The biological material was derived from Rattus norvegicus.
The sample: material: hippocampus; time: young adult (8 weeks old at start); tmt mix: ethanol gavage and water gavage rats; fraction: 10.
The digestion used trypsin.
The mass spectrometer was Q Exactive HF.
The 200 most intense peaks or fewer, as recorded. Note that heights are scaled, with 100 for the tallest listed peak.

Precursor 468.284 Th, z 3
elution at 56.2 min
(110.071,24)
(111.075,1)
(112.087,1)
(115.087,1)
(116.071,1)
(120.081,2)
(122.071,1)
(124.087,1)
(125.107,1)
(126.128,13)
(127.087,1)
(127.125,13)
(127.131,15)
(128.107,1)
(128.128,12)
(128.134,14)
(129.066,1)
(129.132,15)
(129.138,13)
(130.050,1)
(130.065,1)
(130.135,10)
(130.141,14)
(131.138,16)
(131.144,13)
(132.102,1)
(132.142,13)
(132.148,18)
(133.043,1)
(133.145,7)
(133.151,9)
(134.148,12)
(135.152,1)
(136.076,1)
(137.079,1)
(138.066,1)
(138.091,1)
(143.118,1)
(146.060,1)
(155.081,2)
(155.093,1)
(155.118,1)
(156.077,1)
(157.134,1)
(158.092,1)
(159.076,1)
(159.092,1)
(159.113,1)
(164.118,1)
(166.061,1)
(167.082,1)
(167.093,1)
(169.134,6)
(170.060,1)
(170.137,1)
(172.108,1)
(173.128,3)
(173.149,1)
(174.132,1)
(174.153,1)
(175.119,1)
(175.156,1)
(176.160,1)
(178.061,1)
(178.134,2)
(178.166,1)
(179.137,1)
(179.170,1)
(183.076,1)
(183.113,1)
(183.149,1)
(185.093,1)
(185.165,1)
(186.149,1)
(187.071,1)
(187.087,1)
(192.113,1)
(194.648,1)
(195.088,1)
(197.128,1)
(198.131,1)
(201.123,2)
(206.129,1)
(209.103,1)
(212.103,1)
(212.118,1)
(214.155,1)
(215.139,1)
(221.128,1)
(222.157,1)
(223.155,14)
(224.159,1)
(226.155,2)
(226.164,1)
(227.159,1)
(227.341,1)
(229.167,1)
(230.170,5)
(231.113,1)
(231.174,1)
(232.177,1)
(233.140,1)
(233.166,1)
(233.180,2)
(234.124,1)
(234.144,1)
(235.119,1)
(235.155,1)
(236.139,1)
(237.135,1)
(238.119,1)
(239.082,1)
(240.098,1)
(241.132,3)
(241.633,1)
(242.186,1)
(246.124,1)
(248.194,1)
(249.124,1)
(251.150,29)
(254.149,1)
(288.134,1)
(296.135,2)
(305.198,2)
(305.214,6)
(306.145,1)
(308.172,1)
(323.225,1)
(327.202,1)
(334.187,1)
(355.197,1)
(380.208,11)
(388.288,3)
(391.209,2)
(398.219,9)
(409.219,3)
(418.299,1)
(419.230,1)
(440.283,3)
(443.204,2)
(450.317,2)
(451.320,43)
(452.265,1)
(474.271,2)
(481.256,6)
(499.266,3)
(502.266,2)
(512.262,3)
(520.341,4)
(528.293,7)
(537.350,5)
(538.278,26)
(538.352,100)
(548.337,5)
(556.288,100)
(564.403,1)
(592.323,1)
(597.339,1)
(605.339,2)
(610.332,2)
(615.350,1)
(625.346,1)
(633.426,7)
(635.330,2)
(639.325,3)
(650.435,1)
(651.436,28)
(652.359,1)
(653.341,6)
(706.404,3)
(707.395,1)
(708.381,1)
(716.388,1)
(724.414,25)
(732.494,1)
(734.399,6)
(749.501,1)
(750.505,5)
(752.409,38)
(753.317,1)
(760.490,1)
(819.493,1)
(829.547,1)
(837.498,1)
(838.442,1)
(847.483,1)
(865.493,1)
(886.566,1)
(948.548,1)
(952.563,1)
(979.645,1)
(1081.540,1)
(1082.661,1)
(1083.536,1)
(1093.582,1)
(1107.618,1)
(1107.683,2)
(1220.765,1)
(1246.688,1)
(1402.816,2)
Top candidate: HLFTGPVLSK[TMTpro]
Assignment confidence: 0.99
Mods: a TMTpro tag on K10
Elemental formula: C60[13C]7H108N14[15N]2O16
Matched intensity: 88%
Bond coverage: 8 of 9
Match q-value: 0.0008
Protein: Fumarylacetoacetase (Fah, P25093)
Observed mass: 1401.830 Da
Fragment annotation: 110.071 is imm(H); 111.075 is imm(H) isotope; 120.081 is imm(F); 126.128 is reporter ion; 127.087 is int GP-CO; 127.125 is reporter ion; 127.131 is reporter ion; 128.128 is reporter ion; 128.134 is reporter ion; 129.132 is reporter ion; 129.138 is reporter ion; 130.135 is reporter ion; 130.141 is reporter ion; 131.138 is reporter ion; 131.144 is reporter ion; 132.142 is reporter ion; 132.148 is reporter ion; 133.145 is reporter ion; 133.151 is reporter ion; 134.148 is reporter ion; 135.152 is reporter ion; 155.081 is int GP; 159.076 is int TG; 169.134 is int PV-CO; 170.137 is int PV-CO isotope; 173.128 is int LS-CO; 174.132 is int LS-CO isotope; 183.113 is int LS-H2O; 197.128 is int PV; 198.131 is int PV isotope; 201.123 is int LS; 221.128 is int FT-CO; 223.155 is a2; 224.159 is a2 isotope; 226.164 is y1(2+); 231.113 is int FT-H2O; 233.140 is b2-H2O; 241.132 is b4-H2O(2+); 241.633 is b4-H2O(2+) isotope; 249.124 is int FT; 251.150 is b2; 254.149 is int GPV; 288.134 is int FTG-H2O; 305.214 is intact tag; 306.145 is int FTG; 355.197 is int TGPV; 380.208 is b3-H2O; 398.219 is b3; 419.230 is int LFTG; 451.320 is y1; 481.256 is b4-H2O; 499.266 is b4; 520.341 is y2-H2O; 528.293 is a5; 538.278 is b5-H2O; 538.352 is y2; 556.288 is b5; 625.346 is a6; 633.426 is y3-H2O; 635.330 is b6-H2O; 651.436 is y3; 653.341 is b6; 724.414 is a7; 732.494 is y4-H2O; 734.399 is b7-H2O; 750.505 is y4; 752.409 is b7; 829.547 is y5-H2O; 837.498 is a8; 847.483 is b8-H2O; 865.493 is b8; 886.566 is y6-H2O